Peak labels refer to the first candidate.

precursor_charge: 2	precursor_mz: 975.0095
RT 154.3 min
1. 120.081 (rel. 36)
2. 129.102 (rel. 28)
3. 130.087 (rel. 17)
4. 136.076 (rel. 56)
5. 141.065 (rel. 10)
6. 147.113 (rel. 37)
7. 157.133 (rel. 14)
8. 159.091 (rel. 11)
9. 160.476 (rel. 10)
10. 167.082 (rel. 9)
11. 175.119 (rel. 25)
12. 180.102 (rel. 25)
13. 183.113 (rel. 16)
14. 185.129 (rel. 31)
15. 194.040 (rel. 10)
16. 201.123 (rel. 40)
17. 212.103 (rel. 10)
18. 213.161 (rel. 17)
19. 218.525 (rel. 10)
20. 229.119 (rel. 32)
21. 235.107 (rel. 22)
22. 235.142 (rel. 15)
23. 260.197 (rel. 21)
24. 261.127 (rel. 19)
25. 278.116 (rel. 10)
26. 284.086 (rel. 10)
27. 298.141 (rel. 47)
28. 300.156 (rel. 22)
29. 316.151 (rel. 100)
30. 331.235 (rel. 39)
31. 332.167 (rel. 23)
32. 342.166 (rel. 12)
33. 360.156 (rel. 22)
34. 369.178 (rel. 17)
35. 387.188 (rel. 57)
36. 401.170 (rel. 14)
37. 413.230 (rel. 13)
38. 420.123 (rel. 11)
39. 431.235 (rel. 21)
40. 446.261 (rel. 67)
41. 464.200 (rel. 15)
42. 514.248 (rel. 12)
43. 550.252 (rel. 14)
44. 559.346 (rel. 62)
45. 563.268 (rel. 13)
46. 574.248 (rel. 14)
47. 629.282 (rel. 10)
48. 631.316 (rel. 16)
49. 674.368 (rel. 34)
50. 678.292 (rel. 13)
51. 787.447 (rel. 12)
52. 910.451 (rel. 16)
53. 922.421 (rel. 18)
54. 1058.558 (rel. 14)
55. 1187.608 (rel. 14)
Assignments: 147.113 is y1 +K | 260.197 is y2 +L | 331.235 is y3 +A | 446.261 is y4 +N(+0.98) | 559.346 is y5 +L | 674.368 is y6 +D | 787.447 is y7 +I | 1058.558 is y10 +GDV | 1187.608 is y11 +E | 201.123 is b2 +LS | 316.151 is b3 +D | 129.102 is y1-H2O | 130.087 is y1-NH3 | 183.113 is b2-H2O | 298.141 is b3-H2O | 157.133 is internal-LA-CO | 185.129 is internal-LA | 213.161 is internal-VI | 229.119 is internal-DL | 235.107 is internal-AY | 300.156 is internal-DLA | 387.188 is internal-SDLA | 401.170 is internal-VEGD | 136.076 is Y immonium
Peptide: LSDLAYVEGDVIDLN(+0.98)ALK
Probability correct: 95%
Mods: deamidation on N15 | Calculated mass: 1948.0041 Da | Mass error: +0.2 ppm | Intensity explained: 63% | Bonds covered: 11 of 17

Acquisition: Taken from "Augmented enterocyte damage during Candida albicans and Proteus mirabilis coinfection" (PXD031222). The study's record names Candida albicans and Proteus mirabilis HI4320. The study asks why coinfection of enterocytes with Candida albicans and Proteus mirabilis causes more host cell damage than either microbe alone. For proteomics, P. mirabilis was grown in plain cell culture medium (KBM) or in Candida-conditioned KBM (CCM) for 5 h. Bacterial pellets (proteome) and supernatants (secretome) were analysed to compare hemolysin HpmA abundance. Conditions of this sample: strain: HI4320; medium: KBM cell culture medium; treatment: none (unconditioned medium); time: 5 h. Proteolysis was carried out with trypsin. Mass spectrometer used: Q Exactive HF.